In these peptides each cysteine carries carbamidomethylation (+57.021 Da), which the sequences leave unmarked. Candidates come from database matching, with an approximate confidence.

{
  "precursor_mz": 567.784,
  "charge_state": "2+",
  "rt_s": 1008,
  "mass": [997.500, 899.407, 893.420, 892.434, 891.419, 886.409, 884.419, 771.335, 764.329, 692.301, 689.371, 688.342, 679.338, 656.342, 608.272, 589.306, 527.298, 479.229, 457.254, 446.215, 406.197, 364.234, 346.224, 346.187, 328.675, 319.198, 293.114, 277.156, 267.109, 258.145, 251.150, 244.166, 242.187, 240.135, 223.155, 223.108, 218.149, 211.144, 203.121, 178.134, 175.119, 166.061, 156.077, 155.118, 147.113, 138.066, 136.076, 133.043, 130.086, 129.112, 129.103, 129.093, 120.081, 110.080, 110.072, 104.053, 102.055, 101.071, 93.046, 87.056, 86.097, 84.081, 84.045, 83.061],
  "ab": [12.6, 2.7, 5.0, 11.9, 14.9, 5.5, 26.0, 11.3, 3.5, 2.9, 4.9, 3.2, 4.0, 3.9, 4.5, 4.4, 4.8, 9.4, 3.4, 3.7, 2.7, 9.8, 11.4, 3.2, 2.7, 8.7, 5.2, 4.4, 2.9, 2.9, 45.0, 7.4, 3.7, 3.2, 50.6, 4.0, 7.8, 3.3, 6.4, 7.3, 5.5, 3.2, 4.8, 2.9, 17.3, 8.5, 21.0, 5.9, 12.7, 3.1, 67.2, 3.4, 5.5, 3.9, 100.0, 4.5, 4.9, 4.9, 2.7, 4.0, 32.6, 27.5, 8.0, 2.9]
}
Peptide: HLIYECTAK (prob. 0.99)
Modifications: only the fixed ones; Chemical formula: C50H79N13O15S; Calculated mass: 1133.5539 Da; Explained intensity: 75%; Backbone bonds with an ion: 8 of 8; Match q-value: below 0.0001; Precursor neutral mass: 1133.553 Da; Order taken from the database: none
Peak annotations: 147.113 y1, 218.149 y2, 319.198 y3, 479.229 y4, 608.272 y5, 771.335 y6, 884.419 y7, 997.500 y8, 251.150 b2, 364.234 b3, 527.298 b4, 656.342 b5, 328.675 b5^2, 129.103 y1-H2O, 130.086 y1-NH3, 346.224 b3-H2O, 899.407 b7-H2O, 223.155 a2, 277.156 internal-IY, 293.114 internal-YE, 406.197 internal-IYE, 84.045 immonium E-H2O, 84.081 immonium K-NH3, 86.097 immonium L/I, 102.055 immonium E, 110.072 immonium H, 133.043 immonium C(cam), 136.076 immonium Y

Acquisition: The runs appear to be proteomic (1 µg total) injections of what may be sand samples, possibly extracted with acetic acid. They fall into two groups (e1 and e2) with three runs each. The proteins underwent trypsin digestion. How were the ions fragmented? By HCD.